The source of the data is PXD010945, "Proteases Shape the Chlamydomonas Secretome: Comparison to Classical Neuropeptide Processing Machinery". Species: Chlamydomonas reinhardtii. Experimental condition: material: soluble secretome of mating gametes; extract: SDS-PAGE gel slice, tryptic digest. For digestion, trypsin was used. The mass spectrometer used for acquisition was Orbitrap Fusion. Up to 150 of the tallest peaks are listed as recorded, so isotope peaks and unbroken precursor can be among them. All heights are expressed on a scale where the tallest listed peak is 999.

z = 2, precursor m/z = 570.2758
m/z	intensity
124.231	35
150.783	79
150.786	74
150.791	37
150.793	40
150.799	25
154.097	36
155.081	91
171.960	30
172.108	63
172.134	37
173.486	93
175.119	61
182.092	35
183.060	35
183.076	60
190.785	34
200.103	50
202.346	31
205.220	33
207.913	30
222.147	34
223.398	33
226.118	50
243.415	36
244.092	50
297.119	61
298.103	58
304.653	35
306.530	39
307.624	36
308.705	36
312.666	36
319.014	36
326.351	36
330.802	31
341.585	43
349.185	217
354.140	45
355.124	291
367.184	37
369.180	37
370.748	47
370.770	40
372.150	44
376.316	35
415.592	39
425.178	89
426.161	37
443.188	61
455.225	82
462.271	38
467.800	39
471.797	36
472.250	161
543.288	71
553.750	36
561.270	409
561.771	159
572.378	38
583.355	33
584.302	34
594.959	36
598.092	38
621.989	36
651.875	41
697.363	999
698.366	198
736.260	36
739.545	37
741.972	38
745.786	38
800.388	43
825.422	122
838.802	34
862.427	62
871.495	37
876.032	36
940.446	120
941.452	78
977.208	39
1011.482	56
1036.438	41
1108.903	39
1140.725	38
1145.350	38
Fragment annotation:
175.119  y1 +R
472.250  y4 +PAE
543.288  y5 +A
697.363  y7 +PG
349.185  y7^2
825.422  y9 +GA
940.446  y10 +D
1011.482  y11 +A
200.103  b2 +QA
372.150  b4 +DG
443.188  b5 +A
455.225  y4-17
182.092  b2-18
183.076  b2-17
297.119  b3-18
298.103  b3-17
354.140  b4-18
355.124  b4-17
425.178  b5-18
426.161  b5-17
172.108  a2
561.270  precursor-18^2
155.081  int PG
226.118  int GAP
244.092  int ADG
561.771  precursor-18^2 iso1
698.366  y7 iso1
941.452  y10 iso1
Proposed sequence: QADGAPGAPAER (very high, 99%)
Mods: none
Molecular formula: C46H74N16O18
Order taken from the database: P6-G7, P9-E11